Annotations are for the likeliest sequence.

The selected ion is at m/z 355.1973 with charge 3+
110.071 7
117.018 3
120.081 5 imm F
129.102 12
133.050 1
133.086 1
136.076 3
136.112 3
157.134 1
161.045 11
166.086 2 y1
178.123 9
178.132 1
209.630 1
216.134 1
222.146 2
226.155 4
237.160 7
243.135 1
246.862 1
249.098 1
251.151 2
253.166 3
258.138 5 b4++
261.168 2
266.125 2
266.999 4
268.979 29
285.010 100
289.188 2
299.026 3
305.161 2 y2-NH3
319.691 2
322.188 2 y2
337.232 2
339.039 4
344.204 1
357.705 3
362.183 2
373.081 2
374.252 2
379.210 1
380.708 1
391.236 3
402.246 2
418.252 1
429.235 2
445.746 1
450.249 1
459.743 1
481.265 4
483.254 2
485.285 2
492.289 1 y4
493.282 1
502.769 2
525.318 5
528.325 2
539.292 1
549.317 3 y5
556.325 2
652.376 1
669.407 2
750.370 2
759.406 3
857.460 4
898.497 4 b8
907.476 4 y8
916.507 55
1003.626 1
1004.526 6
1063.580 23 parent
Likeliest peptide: RSRDGGLRF - 90%
PTMs: none; Molecular formula: C44H74N18O13; Intensity explained: 13%; Bonds covered: 5 of 8; Source protein: DNA-directed RNA polymerase II subunit RPB2 (POLR2B, P30876); Residues: 1078-1086; Protein's organism: Homo sapiens; Observed mass: 1062.570 Da

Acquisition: The sample comes from Homo sapiens. Experimental condition: material: primary tumor tissue (colon); clinical group: colorectal adenocarcinoma; extract: HLA class I peptides (W6/32 immunoprecipitation). Protease: none. Run on Orbitrap Ascend.